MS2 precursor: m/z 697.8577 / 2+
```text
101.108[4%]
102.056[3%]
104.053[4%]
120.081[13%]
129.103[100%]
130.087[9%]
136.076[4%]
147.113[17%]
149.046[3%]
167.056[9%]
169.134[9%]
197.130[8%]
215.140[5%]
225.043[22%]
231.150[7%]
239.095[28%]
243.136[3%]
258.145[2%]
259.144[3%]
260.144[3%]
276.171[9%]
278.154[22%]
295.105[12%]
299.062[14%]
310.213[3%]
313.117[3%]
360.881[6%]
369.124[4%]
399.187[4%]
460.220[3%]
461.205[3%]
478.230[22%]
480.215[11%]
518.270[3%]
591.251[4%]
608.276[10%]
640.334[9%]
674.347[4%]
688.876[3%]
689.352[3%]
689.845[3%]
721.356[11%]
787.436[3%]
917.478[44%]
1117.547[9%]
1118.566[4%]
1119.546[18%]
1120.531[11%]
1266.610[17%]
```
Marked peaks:
147.113	y1 +K
278.154	y2 +M
480.215	y4 +SD
608.276	y5 +Q
721.356	y6 +I
917.478	y8 +PV
1119.546	y10 +SD
1266.610	y11 +F
276.171	b2 +KF
478.230	b4 +SD
674.347	b6 +PV
787.436	b7 +I
1117.547	b10 +QSD
129.103	y1-H2O
130.087	y1-NH3
260.144	y2-H2O
591.251	y5-NH3
259.144	b2-NH3
460.220	b4-H2O
461.205	b4-NH3
101.108	a1
169.134	PV-CO internal
197.130	PV internal
310.213	PVI internal
399.187	SDPV internal
640.334	PVIQSD internal
104.053	immonium M
120.081	immonium F
Best hit: KFSDPVIQSDMK
Estimated confidence: 99%
Calculated mass: 1393.6912 Da; Explained intensity: 71%; Backbone bonds with an ion: 8 of 11; Organism: Dictyostelium discoideum; Neutral mass: 1393.701 Da

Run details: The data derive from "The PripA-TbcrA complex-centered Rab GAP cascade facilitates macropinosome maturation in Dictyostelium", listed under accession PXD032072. Material from Dictyostelium discoideum was analysed. Proteolysis: trypsin. Peptides were fragmented with HCD and the spectra were recorded on Q Exactive.